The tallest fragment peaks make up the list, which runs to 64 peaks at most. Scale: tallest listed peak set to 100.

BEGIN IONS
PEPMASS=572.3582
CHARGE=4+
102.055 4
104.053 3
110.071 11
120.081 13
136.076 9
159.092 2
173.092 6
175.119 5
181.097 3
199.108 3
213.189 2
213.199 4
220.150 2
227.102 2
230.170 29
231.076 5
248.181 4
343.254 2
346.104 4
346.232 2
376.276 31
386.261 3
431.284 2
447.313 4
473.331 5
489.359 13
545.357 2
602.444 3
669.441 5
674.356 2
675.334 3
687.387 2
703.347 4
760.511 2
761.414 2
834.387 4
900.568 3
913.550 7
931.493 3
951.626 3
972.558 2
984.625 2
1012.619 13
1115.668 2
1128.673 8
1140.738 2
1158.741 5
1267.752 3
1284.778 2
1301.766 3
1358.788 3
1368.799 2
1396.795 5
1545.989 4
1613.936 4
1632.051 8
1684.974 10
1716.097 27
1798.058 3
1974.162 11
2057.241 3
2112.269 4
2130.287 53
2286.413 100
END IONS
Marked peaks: 102.055 imm. E; 230.170 cleaved tag; 376.276 y1+; 489.359 y2+; 602.444 y3+; 760.511 y5+; 900.568 b4+; 984.625 y7-H2O+; 1128.673 b6+; 1140.738 y8-H2O+; 1158.741 y8+; 1267.752 b7-NH3+; 1284.778 b7+; 1396.795 b8-NH3+; 1613.936 b10+; 1684.974 b11+; 1798.058 b12+; 2286.413 precursor+
Peptide: (tmt)-NAQK(tmt)IDREISAILK(tmt) (confident, 99%)
Monoisotopic mass: 2285.4040 Da; Precursor error: -0.1 ppm; Matched intensity: 45%; Bonds covered: 8 of 13; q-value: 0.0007; Protein: Carboxymethylenebutenolidase homolog (CMBL, Q96DG6); Taxon: Homo sapiens; Observed mass: 2285.404 Da

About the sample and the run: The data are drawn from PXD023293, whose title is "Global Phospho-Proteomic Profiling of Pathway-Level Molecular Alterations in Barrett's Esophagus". The material is from Homo sapiens. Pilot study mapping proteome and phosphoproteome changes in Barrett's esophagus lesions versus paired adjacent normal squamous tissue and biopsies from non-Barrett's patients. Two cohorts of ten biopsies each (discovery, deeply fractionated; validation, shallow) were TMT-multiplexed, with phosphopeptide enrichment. The sample: material: esophageal biopsy; multiplexed: Barrett's esophagus, paired adjacent normal and non-Barrett's control biopsies. Protein cleavage by trypsin. For these measurements the instrument was Q Exactive HF-X. Charge deconvolution was applied to those fragments whose charge was readable.